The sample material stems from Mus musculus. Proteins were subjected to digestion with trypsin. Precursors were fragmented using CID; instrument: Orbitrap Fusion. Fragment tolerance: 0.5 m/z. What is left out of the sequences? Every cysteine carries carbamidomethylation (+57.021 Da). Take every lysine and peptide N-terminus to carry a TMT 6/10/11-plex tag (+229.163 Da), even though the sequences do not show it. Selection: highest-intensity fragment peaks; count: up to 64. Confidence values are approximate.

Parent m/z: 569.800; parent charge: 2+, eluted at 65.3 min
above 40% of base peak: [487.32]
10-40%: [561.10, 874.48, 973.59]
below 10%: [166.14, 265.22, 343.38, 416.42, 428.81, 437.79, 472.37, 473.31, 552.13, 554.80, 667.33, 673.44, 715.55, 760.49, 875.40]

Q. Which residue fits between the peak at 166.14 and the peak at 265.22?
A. Observed 99.08, residue mass 99.07, matched to valine (V).

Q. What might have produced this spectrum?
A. IEGGSSNVF
Certainty: firm

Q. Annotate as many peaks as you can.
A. 166.14 -> y1 | 265.22 -> y2 | 343.38 -> b1 | 472.37 -> b2 | 561.10 -> prec-H2O^2 | 667.33 -> y7 | 673.44 -> b5 | 760.49 -> b6 | 874.48 -> b7 | 875.40 -> b7 iso1 | 973.59 -> b8

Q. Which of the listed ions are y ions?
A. y1, y2 and y7.